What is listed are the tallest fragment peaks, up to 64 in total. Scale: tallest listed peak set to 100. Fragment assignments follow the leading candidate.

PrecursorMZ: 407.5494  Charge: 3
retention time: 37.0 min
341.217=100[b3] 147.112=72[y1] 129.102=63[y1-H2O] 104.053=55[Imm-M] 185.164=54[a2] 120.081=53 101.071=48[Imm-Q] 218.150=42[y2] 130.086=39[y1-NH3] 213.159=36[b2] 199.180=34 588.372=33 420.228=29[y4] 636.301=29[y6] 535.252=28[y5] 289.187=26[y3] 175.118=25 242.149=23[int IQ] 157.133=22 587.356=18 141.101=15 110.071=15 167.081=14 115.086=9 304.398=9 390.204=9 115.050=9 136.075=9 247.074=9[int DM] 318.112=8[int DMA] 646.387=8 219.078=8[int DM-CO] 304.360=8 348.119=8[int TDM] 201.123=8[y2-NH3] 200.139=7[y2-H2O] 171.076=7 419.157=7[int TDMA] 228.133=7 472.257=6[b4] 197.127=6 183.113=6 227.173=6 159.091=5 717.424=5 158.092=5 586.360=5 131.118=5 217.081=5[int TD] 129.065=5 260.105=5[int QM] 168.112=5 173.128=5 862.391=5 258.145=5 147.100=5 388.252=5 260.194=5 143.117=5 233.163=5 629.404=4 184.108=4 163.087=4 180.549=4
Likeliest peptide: VIQMLTDMAAK
Chance of being right: 99%
Chemical formula: C52H93N13O16S2
Monoisotopic mass: 1219.6305 Da
Mass error: -3.3 ppm
Intensity explained: 64%
Backbone bonds with an ion: 9 of 10
Measured neutral mass: 1219.626 Da

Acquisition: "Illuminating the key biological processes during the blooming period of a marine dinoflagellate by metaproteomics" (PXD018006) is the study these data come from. Taxon: Prorocentrum donghaiense. Conditions of this sample: material: cells (field phytoplankton); setting: coastal sea, dinoflagellate bloom area; extract: tryptic peptides, high-pH reversed-phase fraction. The proteins underwent trypsin digestion. For these measurements the instrument was Q Exactive HF and fragmentation was done by HCD.